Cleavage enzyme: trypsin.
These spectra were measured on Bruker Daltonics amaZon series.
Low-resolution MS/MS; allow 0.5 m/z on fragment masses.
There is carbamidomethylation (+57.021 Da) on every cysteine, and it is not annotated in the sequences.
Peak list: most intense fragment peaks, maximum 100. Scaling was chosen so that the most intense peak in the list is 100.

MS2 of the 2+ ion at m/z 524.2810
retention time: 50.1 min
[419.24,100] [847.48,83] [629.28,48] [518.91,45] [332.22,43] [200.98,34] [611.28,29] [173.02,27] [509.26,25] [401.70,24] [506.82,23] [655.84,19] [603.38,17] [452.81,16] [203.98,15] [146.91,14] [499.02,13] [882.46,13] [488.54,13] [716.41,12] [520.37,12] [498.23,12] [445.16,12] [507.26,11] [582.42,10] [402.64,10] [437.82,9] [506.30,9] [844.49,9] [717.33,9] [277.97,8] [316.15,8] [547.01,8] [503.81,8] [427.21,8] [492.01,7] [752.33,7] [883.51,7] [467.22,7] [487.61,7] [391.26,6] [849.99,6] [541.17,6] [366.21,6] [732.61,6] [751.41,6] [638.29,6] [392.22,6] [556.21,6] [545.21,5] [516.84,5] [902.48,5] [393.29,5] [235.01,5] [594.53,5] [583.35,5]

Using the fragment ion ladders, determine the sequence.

Precursor m/z 524.2810 at 2+ works out to 1046.547 Da neutral mass.

y-ion ladder, read starting at the C-terminus, from H2O plus a proton (19.018):
y1 146.91: +127.89 = K/Q
y2 203.98: +57.07 = G
y3 332.22: +128.24 = K/Q
y4 419.24: +87.02 = S
y6 603.38: +184.14 = a gap consistent with A + L/I, or P + S
y8 847.48: +244.10 = a gap consistent with D + E, or F + P, or L/I + M, or M(+15.99) + P
From the last y ion to the whole peptide (MH+): 200.07 = a gap consistent with A + E, or L/I + S, or T + V

The b ions, taken from the N-terminus, build up from a proton (1.007):
b2 200.98: +199.97 = a gap consistent with A + E, or L/I + S, or T + V
b3 316.15: +115.17 = D
b4 445.16: +129.01 = E
b6 629.28: +184.12 = a gap consistent with A + L/I, or P + S
b7 716.41: +87.13 = S
b8 844.49: +128.08 = K/Q
From the last b ion to the whole peptide (MH+ - H2O): 185.05 = a gap consistent with A + N, or G + K/Q

The steps fix <gap 199.97>DE<gap 184.12>S(K/Q)G(K/Q), where a mass stands for residues that they leave open.

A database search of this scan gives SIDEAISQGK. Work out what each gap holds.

Gap 199.97 -> SI (200.116)
Gap 184.12 -> AI (184.121)
Peptide mass: 1046.524 Da (calculated).

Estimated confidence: confident
Annotation:
419.24  y4
847.48  y8
629.28  b6
332.22  y3
200.98  b2
611.28  b6-H2O
173.02  a2
603.38  y6
203.98  y2
146.91  y1
716.41  b7
498.23  b5-H2O
445.16  b4
844.49  b8
316.15  b3
427.21  b4-H2O